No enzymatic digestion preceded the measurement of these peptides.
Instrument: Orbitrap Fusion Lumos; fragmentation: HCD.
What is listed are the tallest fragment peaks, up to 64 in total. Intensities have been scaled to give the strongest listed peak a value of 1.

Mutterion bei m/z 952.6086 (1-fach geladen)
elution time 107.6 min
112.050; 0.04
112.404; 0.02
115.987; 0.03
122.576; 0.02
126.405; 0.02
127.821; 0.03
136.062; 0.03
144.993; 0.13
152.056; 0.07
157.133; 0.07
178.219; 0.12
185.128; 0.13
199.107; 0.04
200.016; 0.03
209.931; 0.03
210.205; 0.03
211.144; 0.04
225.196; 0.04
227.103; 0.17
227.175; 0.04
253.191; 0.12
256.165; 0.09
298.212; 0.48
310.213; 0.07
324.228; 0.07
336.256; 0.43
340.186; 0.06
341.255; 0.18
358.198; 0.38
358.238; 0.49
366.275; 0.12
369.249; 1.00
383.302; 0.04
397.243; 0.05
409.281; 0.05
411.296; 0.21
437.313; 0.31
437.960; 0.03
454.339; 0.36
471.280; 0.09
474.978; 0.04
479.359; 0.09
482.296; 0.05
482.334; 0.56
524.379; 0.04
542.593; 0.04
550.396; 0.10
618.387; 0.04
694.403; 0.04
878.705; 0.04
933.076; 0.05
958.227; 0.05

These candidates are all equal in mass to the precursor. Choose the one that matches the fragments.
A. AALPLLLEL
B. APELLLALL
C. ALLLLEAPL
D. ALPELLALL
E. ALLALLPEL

E, which is ALLALLPEL. Per candidate, the matched b and y ions number 1 for A, 0 for B, 4 for C, 1 for D and 6 for E.

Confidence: highly likely
Explained peaks: y3 (358.198), y4 (471.280), b2 (185.128), b3 (298.212), b4 (369.249), b5 (482.334), y3-H2O (340.186), a2 (157.133), a4 (341.255), a5 (454.339), internal LLP (324.228), internal LLAL (411.296)